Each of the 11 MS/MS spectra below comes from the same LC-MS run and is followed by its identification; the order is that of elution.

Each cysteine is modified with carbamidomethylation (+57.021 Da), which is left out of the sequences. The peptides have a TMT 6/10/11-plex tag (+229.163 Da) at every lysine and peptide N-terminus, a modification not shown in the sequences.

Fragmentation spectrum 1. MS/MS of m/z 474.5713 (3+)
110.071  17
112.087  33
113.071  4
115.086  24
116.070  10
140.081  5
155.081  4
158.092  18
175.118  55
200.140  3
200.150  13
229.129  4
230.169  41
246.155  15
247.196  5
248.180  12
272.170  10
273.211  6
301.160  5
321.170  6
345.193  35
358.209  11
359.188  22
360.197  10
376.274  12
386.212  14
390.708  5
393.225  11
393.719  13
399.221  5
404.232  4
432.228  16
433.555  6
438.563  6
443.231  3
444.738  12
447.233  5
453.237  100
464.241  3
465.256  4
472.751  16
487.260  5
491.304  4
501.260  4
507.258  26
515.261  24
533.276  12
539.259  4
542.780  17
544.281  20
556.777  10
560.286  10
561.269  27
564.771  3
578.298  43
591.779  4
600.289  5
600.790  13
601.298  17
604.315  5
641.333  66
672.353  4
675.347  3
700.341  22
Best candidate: DSERPGTGM(ox)AR (98%)
Monoisotopic mass: 1420.6932 Da; Precursor error: -0.8 ppm; Share of listed intensity explained: 59%; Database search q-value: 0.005
Interpreted peaks:
ion	m/z
y1	175.118
y2	246.155
y10++	539.259
b1	345.193
b2	432.228
b3	561.269
b4++	359.188
b8++	515.261
y1-NH3	158.092
y2-NH3	229.129
y4-CH4SO	386.212
y5-CH4SO	487.260
y6-CH4SO	544.281
y7-CH4SO	641.333
y10-CH4SO++	507.258
b4-NH3	700.341
a2	404.232
a3	533.276
precursor-CH4SO+++	453.237
imm. R-NH3	112.087
tag ion	230.169

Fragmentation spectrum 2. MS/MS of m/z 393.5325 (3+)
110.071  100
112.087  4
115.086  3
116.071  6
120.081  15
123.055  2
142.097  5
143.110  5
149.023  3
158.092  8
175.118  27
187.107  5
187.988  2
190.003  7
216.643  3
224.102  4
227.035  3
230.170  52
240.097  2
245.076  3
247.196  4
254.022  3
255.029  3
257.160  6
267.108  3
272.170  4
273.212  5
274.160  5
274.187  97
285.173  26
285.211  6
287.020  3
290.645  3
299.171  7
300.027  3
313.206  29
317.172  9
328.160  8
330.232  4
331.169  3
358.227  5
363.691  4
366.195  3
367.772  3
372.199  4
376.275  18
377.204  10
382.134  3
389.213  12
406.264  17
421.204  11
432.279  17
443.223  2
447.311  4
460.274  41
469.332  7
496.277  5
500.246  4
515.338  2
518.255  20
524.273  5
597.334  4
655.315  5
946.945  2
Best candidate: M(ox)FHEDVR (99%)
Monoisotopic mass: 1177.5753 Da; Precursor error: +0.3 ppm; Share of listed intensity explained: 63%; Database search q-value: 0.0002
Interpreted peaks:
ion	m/z
y1	175.118
y2	274.187
y3	389.213
y4	518.255
y5	655.315
y5++	328.160
b1	377.204
b2	524.273
b3++	331.169
y1-NH3	158.092
y2-NH3	257.160
y4-H2O	500.246
b2-CH4SO	460.274
b3-CH4SO	597.334
a2	496.277
precursor-CH4SO+++	372.199
ED internal	245.076
HE internal	267.108
HED internal	382.134
imm. H	110.071
imm. R-NH3	112.087
imm. F	120.081
tag ion	230.170

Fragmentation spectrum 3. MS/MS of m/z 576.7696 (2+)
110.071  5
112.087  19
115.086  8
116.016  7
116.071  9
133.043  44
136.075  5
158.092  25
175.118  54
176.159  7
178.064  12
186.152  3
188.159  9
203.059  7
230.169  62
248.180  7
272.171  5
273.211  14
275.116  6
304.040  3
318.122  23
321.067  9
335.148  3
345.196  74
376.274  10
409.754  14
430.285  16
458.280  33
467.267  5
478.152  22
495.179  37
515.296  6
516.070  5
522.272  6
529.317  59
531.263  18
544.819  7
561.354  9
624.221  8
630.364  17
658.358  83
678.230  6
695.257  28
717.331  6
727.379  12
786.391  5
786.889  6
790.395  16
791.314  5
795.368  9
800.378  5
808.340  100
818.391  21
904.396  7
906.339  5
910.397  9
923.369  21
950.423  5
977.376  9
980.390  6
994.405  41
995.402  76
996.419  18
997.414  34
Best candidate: DIAECCR (99%)
Monoisotopic mass: 1151.5266 Da; Precursor error: -1.7 ppm; Share of listed intensity explained: 63%; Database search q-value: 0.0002
Interpreted peaks:
ion	m/z
y1	175.118
y2	335.148
y3	495.179
y4	624.221
y5	695.257
y6	808.340
b1	345.196
b2	458.280
b3	529.317
b4	658.358
b5	818.391
y1-NH3	158.092
y2-NH3	318.122
y3-NH3	478.152
y5-NH3	678.230
y6-NH3	791.314
b5-H2O	800.378
a2	430.285
a4	630.364
a5	790.395
CC internal	321.067
imm. R-NH3	112.087
imm. C(cam)	133.043
tag ion	230.169

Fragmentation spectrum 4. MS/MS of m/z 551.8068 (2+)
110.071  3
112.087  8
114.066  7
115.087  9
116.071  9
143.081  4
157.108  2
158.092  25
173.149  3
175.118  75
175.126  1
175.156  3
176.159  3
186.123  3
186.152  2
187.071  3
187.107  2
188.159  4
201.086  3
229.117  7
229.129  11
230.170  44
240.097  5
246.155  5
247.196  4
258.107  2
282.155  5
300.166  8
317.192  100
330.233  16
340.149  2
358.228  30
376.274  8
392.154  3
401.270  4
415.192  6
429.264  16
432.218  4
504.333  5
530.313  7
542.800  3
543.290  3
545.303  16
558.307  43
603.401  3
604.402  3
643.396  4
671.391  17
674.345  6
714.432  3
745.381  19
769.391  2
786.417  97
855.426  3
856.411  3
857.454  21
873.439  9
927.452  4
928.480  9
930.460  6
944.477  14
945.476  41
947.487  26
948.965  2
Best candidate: QAELDAAR (99%)
Monoisotopic mass: 1101.5981 Da; Precursor error: +0.8 ppm; Share of listed intensity explained: 76%; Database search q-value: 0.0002
Interpreted peaks:
ion	m/z
y1	175.118
y2	246.155
y3	317.192
y4	432.218
y5	545.303
y6	674.345
y7	745.381
b1	358.228
b2	429.264
b3	558.307
b4	671.391
b5	786.417
b6	857.454
y1-H2O	157.108
y1-NH3	158.092
y2-NH3	229.129
y3-NH3	300.166
y4-NH3	415.192
b5-NH3	769.391
a1	330.233
a2	401.270
a3	530.313
a4	643.396
precursor-H2O++	542.800
precursor-NH3++	543.290
AA-CO internal	115.087
AA internal	143.081
DA internal	187.071
AE internal	201.086
LD internal	229.117
DAA internal	258.107
imm. R-NH3	112.087
tag ion	230.170

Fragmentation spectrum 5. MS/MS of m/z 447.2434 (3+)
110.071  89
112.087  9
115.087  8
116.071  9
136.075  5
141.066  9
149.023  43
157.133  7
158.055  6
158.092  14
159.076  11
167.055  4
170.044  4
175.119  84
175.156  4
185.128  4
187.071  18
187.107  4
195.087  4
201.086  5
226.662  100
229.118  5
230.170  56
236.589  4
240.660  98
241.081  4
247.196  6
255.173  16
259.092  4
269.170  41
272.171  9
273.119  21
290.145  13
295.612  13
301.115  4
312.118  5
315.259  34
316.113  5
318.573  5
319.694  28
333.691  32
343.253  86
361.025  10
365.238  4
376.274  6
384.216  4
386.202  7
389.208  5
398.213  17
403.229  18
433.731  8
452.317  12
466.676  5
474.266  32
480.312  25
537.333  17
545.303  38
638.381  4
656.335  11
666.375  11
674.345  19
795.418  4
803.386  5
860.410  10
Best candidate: LHGEEAALDR (99%)
Monoisotopic mass: 1338.7095 Da; Precursor error: -0.8 ppm; Share of listed intensity explained: 74%; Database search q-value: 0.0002
Interpreted peaks:
ion	m/z
y1	175.119
y2	290.145
y3	403.229
y4	474.266
y5	545.303
y6	674.345
y7	803.386
y8	860.410
b1	343.253
b2	480.312
b2++	240.660
b3	537.333
b3++	269.170
b4	666.375
b4++	333.691
b5	795.418
b5++	398.213
b6++	433.731
y1-NH3	158.092
y2-NH3	273.119
y3-NH3	386.202
y6-H2O	656.335
b5-H2O++	389.208
a1	315.259
a2	452.317
a4	638.381
AL-CO internal	157.133
GE-CO internal	159.076
AL internal	185.128
GE internal	187.071
HG internal	195.087
EA internal	201.086
LD internal	229.118
EE-H2O internal	241.081
EE internal	259.092
GEE internal	316.113
imm. H	110.071
imm. R-NH3	112.087
tag ion	230.170

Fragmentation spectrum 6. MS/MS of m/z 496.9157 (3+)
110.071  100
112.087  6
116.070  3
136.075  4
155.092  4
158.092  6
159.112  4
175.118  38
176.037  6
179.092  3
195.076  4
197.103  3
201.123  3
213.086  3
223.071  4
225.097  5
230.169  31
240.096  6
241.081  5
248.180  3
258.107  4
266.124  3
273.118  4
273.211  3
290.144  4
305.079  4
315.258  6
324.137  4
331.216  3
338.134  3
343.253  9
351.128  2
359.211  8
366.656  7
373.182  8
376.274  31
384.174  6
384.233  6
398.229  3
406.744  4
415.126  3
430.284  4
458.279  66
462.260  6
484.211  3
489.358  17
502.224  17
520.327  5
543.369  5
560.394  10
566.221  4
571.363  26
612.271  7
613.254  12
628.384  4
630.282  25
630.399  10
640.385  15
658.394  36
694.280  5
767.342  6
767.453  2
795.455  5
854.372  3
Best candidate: IDLSHQEM(ox)DR (99%)
Monoisotopic mass: 1487.7241 Da; Precursor error: +0.8 ppm; Share of listed intensity explained: 72%; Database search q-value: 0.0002
Interpreted peaks:
ion	m/z
y1	175.118
y2	290.144
y4	566.221
y5	694.280
b1	343.253
b2	458.279
b3	571.363
b4	658.394
b5	795.455
b5++	398.229
b6++	462.260
y1-NH3	158.092
y2-NH3	273.118
y3-CH4SO	373.182
y4-CH4SO	502.224
y5-CH4SO	630.282
y6-CH4SO	767.342
y7-CH4SO	854.372
b4-H2O	640.385
a1	315.258
a2	430.284
a3	543.369
a4	630.399
a5	767.453
SH-CO internal	197.103
LS internal	201.123
SH internal	225.097
QE-H2O internal	240.096
QE internal	258.107
HQ internal	266.124
imm. H	110.071
imm. R-NH3	112.087
tag ion	230.169

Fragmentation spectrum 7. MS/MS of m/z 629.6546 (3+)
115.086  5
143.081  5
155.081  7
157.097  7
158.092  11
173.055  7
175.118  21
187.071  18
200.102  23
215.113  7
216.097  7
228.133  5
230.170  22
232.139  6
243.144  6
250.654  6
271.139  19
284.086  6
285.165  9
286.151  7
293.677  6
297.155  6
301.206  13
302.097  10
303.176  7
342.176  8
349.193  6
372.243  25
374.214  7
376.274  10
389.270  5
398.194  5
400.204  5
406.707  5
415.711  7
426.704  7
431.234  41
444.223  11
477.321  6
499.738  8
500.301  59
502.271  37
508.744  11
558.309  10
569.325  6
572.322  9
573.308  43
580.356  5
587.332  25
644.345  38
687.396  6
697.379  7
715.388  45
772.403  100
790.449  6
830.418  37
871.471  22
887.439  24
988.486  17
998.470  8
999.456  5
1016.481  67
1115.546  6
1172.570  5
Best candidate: AAQSQDGEVGAAAAGAAGR (99%)
Monoisotopic mass: 1885.9445 Da; Precursor error: -1.3 ppm; Share of listed intensity explained: 85%; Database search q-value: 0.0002
Interpreted peaks:
ion	m/z
y1	175.118
y2	232.139
y3	303.176
y4	374.214
y5	431.234
y6	502.271
y7	573.308
y8	644.345
y10	772.403
y11	871.471
b1	301.206
b2	372.243
b3	500.301
b4	587.332
b5	715.388
b6	830.418
b7	887.439
b8	1016.481
b9	1115.546
b10	1172.570
y1-NH3	158.092
y2-NH3	215.113
y3-H2O	285.165
y3-NH3	286.151
b4-H2O	569.325
b5-H2O	697.379
b8-H2O	998.470
b8-NH3	999.456
a5	687.396
a8	988.486
AA-CO internal	115.086
AA internal	143.081
VG internal	157.097
DG internal	173.055
GE internal	187.071
AQ internal	200.102
QS internal	216.097
VGA internal	228.133
GAAA internal	271.139
DGE-H2O internal	284.086
DGE internal	302.097
tag ion	230.170

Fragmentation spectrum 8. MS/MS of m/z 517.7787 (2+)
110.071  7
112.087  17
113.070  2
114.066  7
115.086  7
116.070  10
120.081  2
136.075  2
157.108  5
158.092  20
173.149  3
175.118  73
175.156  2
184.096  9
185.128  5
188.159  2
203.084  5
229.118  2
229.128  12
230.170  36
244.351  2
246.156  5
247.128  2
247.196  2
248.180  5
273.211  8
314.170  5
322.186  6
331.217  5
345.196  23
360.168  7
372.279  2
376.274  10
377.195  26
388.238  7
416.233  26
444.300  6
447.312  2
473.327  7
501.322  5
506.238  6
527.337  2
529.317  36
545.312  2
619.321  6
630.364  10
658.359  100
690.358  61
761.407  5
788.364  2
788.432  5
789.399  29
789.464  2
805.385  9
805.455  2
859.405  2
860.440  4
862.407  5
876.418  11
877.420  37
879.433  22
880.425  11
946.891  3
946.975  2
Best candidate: DALEMAR (99%)
Monoisotopic mass: 1033.5429 Da; Precursor error: -0.1 ppm; Share of listed intensity explained: 71%; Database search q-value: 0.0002
Interpreted peaks:
ion	m/z
y1	175.118
y2	246.156
y3	377.195
y4	506.238
y5	619.321
y6	690.358
b1	345.196
b2	416.233
b3	529.317
b4	658.359
b5	789.399
b6	860.440
y1-H2O	157.108
y1-NH3	158.092
y2-NH3	229.128
y3-NH3	360.168
a2	388.238
a3	501.322
a4	630.364
a5	761.407
AL internal	185.128
MA internal	203.084
ALE internal	314.170
imm. R-NH3	112.087
tag ion	230.170

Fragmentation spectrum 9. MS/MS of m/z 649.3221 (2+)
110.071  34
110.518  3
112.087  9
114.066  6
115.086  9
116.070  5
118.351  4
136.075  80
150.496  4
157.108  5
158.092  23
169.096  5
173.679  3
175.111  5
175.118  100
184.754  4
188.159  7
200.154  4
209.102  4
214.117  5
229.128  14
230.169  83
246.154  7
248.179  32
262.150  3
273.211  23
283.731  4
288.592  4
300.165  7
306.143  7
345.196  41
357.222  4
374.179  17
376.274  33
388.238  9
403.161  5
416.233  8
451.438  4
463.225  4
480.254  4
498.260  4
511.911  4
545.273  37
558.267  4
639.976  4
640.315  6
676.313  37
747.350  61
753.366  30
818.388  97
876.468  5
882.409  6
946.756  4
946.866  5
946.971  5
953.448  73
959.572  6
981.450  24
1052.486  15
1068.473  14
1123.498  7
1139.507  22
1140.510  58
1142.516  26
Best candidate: DAEMAAYAAR (99%)
Monoisotopic mass: 1296.6335 Da; Precursor error: -3.0 ppm; Share of listed intensity explained: 67%; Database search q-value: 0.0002
Interpreted peaks:
ion	m/z
y1	175.118
y2	246.154
y4	480.254
y7	753.366
y8	882.409
y9	953.448
b1	345.196
b2	416.233
b3	545.273
b4	676.313
b5	747.350
b6	818.388
b7	981.450
b8	1052.486
y1-H2O	157.108
y1-NH3	158.092
y2-NH3	229.128
y3-NH3	300.165
y4-NH3	463.225
a2	388.238
precursor-H2O++	640.315
AAY internal	306.143
AEMA internal	403.161
imm. R-NH3	112.087
imm. Y	136.075
tag ion	230.169

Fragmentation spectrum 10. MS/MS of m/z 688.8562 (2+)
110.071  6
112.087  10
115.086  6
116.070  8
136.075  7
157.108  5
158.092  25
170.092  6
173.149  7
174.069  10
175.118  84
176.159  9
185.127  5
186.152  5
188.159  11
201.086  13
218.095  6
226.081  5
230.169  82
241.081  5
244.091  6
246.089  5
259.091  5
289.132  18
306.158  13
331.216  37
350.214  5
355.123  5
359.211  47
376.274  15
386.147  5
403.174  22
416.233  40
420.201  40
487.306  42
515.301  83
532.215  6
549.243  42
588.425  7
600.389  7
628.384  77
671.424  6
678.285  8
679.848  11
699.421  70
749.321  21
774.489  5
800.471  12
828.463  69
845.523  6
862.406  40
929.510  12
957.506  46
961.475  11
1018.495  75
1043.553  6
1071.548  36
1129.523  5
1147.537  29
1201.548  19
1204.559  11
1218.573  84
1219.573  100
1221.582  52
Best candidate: EGVLAEENMR (99%)
Monoisotopic mass: 1375.6969 Da; Precursor error: +0.7 ppm; Share of listed intensity explained: 73%; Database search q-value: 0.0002
Interpreted peaks:
ion	m/z
y1	175.118
y2	306.158
y3	420.201
y4	549.243
y5	678.285
y6	749.321
y7	862.406
y8	961.475
y9	1018.495
b1	359.211
b2	416.233
b3	515.301
b4	628.384
b5	699.421
b6	828.463
b7	957.506
b8	1071.548
y1-H2O	157.108
y1-NH3	158.092
y2-NH3	289.132
y3-NH3	403.174
y4-NH3	532.215
a1	331.216
a3	487.306
a4	600.389
a5	671.424
a6	800.471
a7	929.510
a8	1043.553
precursor-H2O++	679.848
LA internal	185.127
AE internal	201.086
NM-CO internal	218.095
EN-H2O internal	226.081
EE-H2O internal	241.081
EN internal	244.091
NM internal	246.089
EE internal	259.091
imm. R-NH3	112.087
tag ion	230.169

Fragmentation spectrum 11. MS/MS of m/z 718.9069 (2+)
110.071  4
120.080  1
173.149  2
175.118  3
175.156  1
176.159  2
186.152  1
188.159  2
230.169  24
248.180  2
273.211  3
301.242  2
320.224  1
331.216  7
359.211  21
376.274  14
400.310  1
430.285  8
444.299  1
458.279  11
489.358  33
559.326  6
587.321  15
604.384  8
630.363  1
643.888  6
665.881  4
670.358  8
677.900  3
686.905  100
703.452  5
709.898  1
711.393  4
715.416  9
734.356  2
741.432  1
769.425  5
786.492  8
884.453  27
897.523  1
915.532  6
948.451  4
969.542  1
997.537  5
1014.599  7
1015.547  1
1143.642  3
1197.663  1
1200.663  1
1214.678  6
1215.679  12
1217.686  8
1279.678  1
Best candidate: EVEM(ox)VDIK (99%)
Monoisotopic mass: 1435.7998 Da; Precursor error: -0.4 ppm; Share of listed intensity explained: 78%; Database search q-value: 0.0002
Interpreted peaks:
ion	m/z
y1	376.274
y2	489.358
y3	604.384
y4	703.452
b1	359.211
b2	458.279
b3	587.321
b4	734.356
b6	948.451
y5-CH4SO	786.492
y6-CH4SO	915.532
y7-CH4SO	1014.599
b4-CH4SO	670.358
b5-CH4SO	769.425
b6-CH4SO	884.453
b7-CH4SO	997.537
a1	331.216
a2	430.285
a3	559.326
precursor-CH4SO++	686.905
precursor-H2O++	709.898
tag ion	230.169

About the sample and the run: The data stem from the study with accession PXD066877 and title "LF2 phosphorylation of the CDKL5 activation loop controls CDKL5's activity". Source organism: Chlamydomonas reinhardtii. Enzyme: trypsin. Acquired with HCD fragmentation.